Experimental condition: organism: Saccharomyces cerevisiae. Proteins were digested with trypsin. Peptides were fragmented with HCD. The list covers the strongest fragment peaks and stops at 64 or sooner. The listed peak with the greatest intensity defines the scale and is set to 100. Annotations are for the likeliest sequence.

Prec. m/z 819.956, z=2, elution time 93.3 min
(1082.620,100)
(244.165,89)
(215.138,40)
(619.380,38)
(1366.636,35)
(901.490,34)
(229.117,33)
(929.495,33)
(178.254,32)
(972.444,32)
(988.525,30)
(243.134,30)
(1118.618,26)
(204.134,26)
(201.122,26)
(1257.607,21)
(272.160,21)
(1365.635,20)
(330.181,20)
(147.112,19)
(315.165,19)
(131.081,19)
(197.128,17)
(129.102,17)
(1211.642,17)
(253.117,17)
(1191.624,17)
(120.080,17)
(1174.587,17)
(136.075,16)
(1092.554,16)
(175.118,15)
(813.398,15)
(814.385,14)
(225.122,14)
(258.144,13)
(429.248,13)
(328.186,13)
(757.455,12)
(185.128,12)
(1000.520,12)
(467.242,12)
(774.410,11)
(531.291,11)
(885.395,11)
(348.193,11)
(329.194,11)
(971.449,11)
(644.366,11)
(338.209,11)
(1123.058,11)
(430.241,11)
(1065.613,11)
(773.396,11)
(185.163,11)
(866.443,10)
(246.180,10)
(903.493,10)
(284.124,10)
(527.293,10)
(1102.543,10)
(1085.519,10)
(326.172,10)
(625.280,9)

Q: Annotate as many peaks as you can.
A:
ion	m/z
y1	175.118
b2	201.122
b3	315.165
y3	329.194
y4	430.241
y5	531.291
y6	644.366
y7	757.455
y10	1082.620
y11	1211.642

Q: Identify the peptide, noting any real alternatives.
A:
  LSNLEPDILITTPGR	0.99

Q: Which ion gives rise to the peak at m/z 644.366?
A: m/z 644.366 is assigned as y6, that is, the last 6 residues (ITTPGR), charge 1+.

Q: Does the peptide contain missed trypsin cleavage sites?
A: The peptide contains none.

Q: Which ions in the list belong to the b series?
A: b2 and b3.